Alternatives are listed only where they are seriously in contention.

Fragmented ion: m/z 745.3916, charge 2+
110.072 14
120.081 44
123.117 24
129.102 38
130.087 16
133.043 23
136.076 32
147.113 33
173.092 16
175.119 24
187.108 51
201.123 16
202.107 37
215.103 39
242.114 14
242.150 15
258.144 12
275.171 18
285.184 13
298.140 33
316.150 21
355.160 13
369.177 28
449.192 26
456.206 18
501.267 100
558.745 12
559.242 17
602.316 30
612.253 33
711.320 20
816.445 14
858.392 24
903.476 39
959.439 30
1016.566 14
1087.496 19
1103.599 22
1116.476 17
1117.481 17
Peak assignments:
129.10	y1-H2O
130.09	y1-NH3
147.11	y1
173.09	int. TA
187.11	a2
201.12	int. VT
215.10	b2
258.14	y2-NH3
275.17	y2
298.14	b3-H2O
316.15	b3
355.16	int. PEQ
369.18	b4-H2O
456.21	b5-H2O
501.27	y4
602.32	y5
816.45	y7
903.48	y8
1016.57	y9
1103.60	y10
Matches:
- DVTASLSTLTPEQK	secure
Precursor mass error: +1.0 ppm
Intensity explained: 56%
Bond coverage: 10 of 13
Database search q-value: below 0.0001
Protein: Acetyl-CoA carboxylase, partial (ACC, D7FZG6)
Protein's organism: Ectocarpus siliculosus
Observed mass: 1488.769 Da
Order taken from the database: D1-V2, T8-L9, P11-E12

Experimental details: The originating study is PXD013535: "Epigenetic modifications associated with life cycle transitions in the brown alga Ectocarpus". Organism(s): Ectocarpus siliculosus. Experimental condition: strain: Ec32; material: histones from isolated nuclei; extract: acid-extracted histones, SDS-PAGE gel band, protease digest. Protein cleavage by trypsin. Note that the data were acquired on Q Exactive HF-X with HCD fragmentation.